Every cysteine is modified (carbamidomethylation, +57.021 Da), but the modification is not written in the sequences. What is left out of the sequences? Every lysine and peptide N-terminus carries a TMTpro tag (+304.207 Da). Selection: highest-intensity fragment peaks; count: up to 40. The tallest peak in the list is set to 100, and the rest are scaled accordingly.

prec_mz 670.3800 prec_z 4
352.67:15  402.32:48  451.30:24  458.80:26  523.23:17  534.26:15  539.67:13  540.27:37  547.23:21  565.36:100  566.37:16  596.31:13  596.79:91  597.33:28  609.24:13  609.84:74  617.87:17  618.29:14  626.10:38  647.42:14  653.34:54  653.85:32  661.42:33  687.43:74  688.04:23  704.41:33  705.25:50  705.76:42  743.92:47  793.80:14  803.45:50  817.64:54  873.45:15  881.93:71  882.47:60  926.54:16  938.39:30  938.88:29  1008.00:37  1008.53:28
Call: TQIGVLEDNVLVEHYVNK
Certainty: almost certain
Also possible: none in contention
Chemical formula: C108[13C]14H198N26[15N]4O36
Monoisotopic mass: 2677.4936 Da
Precursor error: -1.0 ppm
Bond coverage: 13 of 17
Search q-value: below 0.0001
Precursor neutral mass: 2677.491 Da
Peaks accounted for: 451.30 (y(1)), 534.26 (b(2)), 547.23 (y(6)(2+) or y(2)-18), 565.36 (y(2)), 566.37 (y(2) iso1), 626.10 (y(13)(3+)), 647.42 (b(3)), 687.43 (b(10)(2+)), 704.41 (b(4)), 743.92 (b(11)(2+)), 793.80 (b(12)(2+)), 803.45 (b(5)), 817.64 (y(11)(2+)), 881.93 (y(12)(2+)), 926.54 (b(14)(2+)), 938.39 (y(13)(2+)), 1008.00 (b(15)(2+))

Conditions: The sample analysed here came from Streptomyces formicae. Proteolysis: trypsin. Spectra were recorded on Orbitrap Eclipse using CID fragmentation. Fragment masses are of low resolution, good to about 0.5 m/z.